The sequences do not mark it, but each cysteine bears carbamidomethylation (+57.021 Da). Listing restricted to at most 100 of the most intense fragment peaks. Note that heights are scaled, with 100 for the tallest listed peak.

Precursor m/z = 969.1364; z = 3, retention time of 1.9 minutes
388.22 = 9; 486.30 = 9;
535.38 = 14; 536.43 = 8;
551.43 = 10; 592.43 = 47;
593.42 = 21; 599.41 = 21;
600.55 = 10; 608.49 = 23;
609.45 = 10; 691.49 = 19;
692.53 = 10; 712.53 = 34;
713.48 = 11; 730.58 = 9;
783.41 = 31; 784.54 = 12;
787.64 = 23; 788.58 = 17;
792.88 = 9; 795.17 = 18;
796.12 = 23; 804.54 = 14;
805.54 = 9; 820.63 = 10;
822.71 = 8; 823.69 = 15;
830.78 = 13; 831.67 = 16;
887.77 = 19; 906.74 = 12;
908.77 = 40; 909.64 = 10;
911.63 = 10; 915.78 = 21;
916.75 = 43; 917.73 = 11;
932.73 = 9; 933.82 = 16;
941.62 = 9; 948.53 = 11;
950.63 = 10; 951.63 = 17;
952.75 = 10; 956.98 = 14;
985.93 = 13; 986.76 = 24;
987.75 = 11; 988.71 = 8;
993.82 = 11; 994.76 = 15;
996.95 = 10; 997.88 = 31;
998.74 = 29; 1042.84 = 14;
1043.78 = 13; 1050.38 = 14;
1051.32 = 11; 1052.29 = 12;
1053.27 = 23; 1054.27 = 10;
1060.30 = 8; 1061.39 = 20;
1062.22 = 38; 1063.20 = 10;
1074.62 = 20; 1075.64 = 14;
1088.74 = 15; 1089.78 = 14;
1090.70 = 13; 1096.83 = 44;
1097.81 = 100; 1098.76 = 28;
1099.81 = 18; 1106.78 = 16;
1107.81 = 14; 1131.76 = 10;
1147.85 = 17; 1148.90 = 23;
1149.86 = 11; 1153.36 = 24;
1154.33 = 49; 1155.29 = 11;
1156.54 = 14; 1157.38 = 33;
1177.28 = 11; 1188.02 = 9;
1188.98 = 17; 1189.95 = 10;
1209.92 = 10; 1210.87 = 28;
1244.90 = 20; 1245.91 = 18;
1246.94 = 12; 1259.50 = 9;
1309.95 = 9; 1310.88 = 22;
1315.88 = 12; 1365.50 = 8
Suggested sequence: DAVEALLAQYGLADCVH[Oxidation]YLGQALAGDR, 80% or none of these, 20%
Labelled peaks:
730.58	y7
831.67	y15(2+)
592.43	y16(3+)
916.75	y17(2+)
997.88	y18(2+)
1062.22	y19(2+)
1097.81	y20(2+)
1154.33	y21(2+)
1210.87	y22(2+)
1310.88	y24(2+)
486.30	b5
599.41	b6
712.53	b7
783.41	b8
911.63	b9
1074.62	b10
1131.76	b11
1060.30	b19(2+)
796.12	y14(2+) or b15(2+)
1088.74	b20(2+) or y20-H2O(2+)
1244.90	b23(2+) or b12
1315.88	b13 or y12
600.55	b6 isotope
713.48	b7 isotope
784.54	b8 isotope
1075.64	b10 isotope

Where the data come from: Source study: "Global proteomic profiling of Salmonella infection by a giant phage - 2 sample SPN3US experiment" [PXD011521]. The proteins underwent trypsin digestion. The instrument in this experiment was LTQ Orbitrap Velos. Fragment tolerance: 0.5 m/z.